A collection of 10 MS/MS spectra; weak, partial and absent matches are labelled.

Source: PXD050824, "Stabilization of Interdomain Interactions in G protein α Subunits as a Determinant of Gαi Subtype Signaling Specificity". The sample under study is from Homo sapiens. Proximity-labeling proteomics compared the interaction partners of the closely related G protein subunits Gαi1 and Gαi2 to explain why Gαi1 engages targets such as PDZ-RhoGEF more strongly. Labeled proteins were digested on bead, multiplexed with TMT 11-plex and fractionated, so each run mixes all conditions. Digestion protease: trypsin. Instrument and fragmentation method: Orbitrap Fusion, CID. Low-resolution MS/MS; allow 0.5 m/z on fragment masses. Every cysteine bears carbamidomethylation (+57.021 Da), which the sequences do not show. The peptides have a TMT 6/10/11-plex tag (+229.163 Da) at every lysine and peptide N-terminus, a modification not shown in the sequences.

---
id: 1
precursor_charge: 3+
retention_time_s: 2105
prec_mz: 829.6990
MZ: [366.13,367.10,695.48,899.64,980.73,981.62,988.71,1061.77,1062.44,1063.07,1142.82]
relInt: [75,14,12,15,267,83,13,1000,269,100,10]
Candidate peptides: no peptide assigned
Neutral mass: 2486.075 Da

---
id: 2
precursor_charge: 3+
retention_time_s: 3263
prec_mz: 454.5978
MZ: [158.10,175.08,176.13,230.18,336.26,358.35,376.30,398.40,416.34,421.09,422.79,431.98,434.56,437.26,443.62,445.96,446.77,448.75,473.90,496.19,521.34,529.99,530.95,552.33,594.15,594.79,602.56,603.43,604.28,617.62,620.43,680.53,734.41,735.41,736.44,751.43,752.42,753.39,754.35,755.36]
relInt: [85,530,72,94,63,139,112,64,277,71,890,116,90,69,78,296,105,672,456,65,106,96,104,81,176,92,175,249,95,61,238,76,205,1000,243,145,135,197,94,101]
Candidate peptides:
1. EKDDIQR (confidence 70%)
Neutral mass: 1360.772 Da
Ions assigned:
ion	m/z
y1-NH3	158.10
y1	175.08
y3 or b3++	416.34
parent-H2O+++	448.75
b4++	473.90
b5-H2O++	521.34
b6++	594.79

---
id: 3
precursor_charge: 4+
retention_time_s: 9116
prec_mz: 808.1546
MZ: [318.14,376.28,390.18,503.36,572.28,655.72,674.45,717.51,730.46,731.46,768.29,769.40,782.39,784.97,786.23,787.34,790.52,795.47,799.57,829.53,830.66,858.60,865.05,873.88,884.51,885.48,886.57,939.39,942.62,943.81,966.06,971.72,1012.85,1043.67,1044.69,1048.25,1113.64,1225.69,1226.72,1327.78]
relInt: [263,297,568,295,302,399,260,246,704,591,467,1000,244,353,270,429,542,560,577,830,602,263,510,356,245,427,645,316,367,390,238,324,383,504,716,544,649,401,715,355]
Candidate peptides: not identified
Neutral mass: 3228.589 Da

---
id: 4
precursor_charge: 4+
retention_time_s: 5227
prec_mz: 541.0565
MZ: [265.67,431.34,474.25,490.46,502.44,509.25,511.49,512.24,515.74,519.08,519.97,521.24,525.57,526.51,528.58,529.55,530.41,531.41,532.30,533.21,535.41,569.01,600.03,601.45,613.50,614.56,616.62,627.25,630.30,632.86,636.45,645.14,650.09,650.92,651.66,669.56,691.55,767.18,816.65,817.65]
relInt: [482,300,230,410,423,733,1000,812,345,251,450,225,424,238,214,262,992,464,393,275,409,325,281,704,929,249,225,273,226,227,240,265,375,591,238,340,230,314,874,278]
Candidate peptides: no peptide assigned
Neutral mass: 2160.197 Da

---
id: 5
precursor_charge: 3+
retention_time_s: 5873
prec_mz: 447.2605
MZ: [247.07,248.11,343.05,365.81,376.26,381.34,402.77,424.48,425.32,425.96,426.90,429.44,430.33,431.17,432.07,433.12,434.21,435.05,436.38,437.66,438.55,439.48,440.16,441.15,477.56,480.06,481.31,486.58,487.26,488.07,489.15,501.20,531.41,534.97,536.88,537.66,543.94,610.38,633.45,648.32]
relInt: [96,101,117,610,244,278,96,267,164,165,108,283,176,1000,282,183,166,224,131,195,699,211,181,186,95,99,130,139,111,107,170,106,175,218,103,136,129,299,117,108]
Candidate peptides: unassigned
Neutral mass: 1338.760 Da

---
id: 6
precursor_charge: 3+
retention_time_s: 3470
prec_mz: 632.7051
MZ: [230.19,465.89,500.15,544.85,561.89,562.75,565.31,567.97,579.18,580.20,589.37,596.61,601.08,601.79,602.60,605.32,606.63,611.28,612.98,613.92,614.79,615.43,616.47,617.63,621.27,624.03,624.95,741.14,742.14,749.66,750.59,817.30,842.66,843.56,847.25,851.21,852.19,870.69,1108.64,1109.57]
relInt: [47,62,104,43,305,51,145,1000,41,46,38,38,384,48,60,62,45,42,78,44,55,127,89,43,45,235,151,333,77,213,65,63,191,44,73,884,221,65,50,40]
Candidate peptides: unknown
Neutral mass: 1895.093 Da

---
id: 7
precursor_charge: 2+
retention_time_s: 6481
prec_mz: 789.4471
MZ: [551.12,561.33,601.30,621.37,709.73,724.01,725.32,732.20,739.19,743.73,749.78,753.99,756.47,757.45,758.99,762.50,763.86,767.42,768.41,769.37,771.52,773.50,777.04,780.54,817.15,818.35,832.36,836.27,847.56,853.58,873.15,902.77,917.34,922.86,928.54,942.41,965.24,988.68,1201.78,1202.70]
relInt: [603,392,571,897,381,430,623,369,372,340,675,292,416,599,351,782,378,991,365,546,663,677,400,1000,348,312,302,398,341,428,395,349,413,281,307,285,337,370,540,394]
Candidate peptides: unidentified
Neutral mass: 1576.880 Da

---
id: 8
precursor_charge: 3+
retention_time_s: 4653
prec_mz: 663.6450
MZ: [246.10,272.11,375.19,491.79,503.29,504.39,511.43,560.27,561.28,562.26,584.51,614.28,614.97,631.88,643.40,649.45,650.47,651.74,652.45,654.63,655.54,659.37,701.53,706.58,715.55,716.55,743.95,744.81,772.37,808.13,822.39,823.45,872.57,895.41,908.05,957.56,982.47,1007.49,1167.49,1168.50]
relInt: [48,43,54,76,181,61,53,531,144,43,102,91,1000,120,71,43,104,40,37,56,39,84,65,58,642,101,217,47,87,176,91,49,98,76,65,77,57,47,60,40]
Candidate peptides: unknown
Neutral mass: 1987.913 Da

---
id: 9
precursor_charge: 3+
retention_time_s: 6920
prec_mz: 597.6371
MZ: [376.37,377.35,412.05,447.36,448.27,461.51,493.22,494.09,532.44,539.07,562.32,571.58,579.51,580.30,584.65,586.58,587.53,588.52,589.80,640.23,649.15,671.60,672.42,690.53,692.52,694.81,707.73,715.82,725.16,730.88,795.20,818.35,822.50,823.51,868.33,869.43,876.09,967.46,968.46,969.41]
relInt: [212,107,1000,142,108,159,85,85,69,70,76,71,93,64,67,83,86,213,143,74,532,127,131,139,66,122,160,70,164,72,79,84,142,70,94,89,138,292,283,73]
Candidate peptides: no peptide assigned
Neutral mass: 1789.889 Da

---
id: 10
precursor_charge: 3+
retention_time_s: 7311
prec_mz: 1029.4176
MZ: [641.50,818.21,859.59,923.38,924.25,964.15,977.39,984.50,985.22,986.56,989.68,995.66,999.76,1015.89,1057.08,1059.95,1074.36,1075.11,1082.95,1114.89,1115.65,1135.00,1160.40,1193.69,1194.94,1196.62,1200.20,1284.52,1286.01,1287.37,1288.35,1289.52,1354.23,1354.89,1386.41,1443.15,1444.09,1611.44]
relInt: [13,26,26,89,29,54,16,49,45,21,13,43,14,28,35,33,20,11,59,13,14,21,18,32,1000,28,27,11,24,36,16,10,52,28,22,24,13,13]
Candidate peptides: no peptide assigned
Neutral mass: 3085.231 Da